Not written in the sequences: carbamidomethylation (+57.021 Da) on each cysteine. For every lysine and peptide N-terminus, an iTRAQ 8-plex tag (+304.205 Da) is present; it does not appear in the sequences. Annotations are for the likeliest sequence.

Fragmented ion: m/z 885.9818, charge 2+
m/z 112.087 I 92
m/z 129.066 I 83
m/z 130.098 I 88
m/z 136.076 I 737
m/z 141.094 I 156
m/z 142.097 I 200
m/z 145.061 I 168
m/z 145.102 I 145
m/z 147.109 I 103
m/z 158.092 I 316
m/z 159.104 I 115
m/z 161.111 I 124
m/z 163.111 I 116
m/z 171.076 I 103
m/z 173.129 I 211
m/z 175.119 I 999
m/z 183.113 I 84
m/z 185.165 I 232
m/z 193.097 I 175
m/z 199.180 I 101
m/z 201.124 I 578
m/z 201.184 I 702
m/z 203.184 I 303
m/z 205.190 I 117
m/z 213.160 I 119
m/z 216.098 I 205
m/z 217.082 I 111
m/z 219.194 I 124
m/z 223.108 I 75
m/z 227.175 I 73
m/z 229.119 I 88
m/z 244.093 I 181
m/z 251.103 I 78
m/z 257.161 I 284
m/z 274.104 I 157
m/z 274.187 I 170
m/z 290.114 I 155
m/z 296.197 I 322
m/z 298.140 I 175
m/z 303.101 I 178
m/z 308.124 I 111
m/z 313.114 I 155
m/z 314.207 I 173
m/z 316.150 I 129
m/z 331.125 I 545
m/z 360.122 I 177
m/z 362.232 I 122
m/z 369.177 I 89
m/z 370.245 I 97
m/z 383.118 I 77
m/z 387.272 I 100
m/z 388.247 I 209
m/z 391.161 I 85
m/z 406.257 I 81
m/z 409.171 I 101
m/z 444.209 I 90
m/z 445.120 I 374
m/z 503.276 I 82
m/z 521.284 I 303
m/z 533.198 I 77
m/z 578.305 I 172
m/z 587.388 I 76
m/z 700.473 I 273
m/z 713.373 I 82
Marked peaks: 175.12 -> y1; 136.08 -> imm(Y); 331.13 -> internal-SGAD; 296.20 -> internal-ISI-H2O; 158.09 -> y1-NH3; 521.28 -> b2; 257.16 -> y2-NH3; 700.47 -> y6; 216.10 -> internal-SGA; 244.09 -> internal-GAD; 298.14 -> internal-DIS-H2O; 314.21 -> internal-ISI; 578.31 -> b3; 274.19 -> y2; 290.11 -> internal-GYS-H2O; 316.15 -> internal-DIS; 308.12 -> internal-GYS; 387.27 -> y3; 370.25 -> y3-NH3; 112.09 -> imm(R-NH3); 503.28 -> b2-H2O; 406.26 -> b1; 587.39 -> y5
Hits:
  TDGYSGADISIIVR 99%
Formula: C70[13C]7H127N20[15N]O26
Monoisotopic mass: 1769.9466 Da
Precursor error: +1.4 ppm
Bonds covered: 8 of 13
Source protein: Vacuolar protein sorting 4 homolog B (Vps4b, A0ABK0L781)
Location: 350-363
Precursor neutral mass: 1769.949 Da
Order not shown by the fragments: Y4-D8, S10-I11

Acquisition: The sample analysed here came from Rattus rattus. Experimental condition: material: INS-1E insulinoma cells; strain: INS-1E. Digestion: trypsin. Fragmentation: HCD; instrument: LTQ Orbitrap Velos.